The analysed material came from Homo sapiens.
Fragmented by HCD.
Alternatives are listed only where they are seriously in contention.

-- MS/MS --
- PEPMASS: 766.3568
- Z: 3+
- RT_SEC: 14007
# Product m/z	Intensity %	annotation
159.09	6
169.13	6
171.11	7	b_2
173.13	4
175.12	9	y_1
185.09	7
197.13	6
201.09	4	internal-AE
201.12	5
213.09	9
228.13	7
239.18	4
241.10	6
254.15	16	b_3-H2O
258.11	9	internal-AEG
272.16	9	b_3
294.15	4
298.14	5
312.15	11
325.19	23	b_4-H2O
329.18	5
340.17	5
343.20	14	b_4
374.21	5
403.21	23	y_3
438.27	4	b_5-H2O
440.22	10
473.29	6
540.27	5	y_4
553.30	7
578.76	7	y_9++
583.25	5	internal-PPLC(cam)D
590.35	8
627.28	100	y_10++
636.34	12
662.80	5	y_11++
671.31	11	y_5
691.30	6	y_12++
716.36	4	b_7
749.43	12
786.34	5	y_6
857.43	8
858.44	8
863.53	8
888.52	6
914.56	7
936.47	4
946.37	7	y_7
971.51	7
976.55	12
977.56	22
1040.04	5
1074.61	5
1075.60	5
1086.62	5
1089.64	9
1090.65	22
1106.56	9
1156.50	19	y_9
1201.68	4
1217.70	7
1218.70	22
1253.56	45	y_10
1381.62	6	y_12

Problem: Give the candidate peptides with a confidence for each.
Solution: GITAIEMAEGAPPLC(cam)DMHPMR
Confidence in the match: 99%
Lower-ranked matches: none